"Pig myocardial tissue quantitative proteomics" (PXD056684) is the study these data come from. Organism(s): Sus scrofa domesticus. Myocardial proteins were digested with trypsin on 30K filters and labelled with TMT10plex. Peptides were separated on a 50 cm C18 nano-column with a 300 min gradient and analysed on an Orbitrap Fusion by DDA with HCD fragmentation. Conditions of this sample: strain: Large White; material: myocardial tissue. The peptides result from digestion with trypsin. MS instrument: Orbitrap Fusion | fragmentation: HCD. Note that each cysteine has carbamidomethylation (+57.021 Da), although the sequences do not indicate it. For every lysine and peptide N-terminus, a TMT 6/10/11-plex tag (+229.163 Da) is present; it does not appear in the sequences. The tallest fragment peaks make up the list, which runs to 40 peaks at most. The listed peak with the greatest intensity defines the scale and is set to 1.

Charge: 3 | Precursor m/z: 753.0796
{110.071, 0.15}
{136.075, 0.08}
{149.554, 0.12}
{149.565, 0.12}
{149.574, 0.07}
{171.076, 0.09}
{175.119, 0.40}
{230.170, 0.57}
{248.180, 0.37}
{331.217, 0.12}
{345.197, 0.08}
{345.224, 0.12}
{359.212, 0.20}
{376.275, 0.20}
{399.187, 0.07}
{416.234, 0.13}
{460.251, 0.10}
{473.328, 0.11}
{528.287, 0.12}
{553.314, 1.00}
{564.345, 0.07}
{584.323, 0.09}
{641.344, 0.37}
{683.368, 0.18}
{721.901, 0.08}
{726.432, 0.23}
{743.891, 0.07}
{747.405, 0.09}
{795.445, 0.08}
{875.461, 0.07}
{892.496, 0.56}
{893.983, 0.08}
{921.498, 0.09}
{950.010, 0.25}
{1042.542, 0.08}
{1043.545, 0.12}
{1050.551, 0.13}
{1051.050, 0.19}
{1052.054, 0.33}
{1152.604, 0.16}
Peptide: EGPAGLP[+15.9949]GIDGRPGPIGPAGAR - 0.35
Neutral mass: 2256.217 Da
Identified fragments:
{110.071, 0.15} <unassigned>
{136.075, 0.08} <unassigned>
{149.554, 0.12} <unassigned>
{149.565, 0.12} <unassigned>
{149.574, 0.07} <unassigned>
{171.076, 0.09} <int. P[+15.9949]G>
{175.119, 0.40} <y1>
{230.170, 0.57} <tag ion>
{248.180, 0.37} <unassigned>
{331.217, 0.12} <a1>
{345.197, 0.08} <unassigned>
{345.224, 0.12} <unassigned>
{359.212, 0.20} <b1>
{376.275, 0.20} <unassigned>
{399.187, 0.07} <int. P[+15.9949]GID>
{416.234, 0.13} <b2>
{460.251, 0.10} <unassigned>
{473.328, 0.11} <unassigned>
{528.287, 0.12} <y6>
{553.314, 1.00} <y12²⁺>
{564.345, 0.07} <unassigned>
{584.323, 0.09} <b4>
{641.344, 0.37} <b5>
{683.368, 0.18} <b12²⁺>
{721.901, 0.08} <unassigned>
{726.432, 0.23} <unassigned>
{743.891, 0.07} <y16-NH3²⁺>
{747.405, 0.09} <p-NH3³⁺>
{795.445, 0.08} <y9>
{875.461, 0.07} <unassigned>
{892.496, 0.56} <y10>
{893.983, 0.08} <b17²⁺>
{921.498, 0.09} <y20²⁺>
{950.010, 0.25} <y21²⁺>
{1042.542, 0.08} <unassigned>
{1043.545, 0.12} <unassigned>
{1050.551, 0.13} <unassigned>
{1051.050, 0.19} <unassigned>
{1052.054, 0.33} <unassigned>
{1152.604, 0.16} <b10>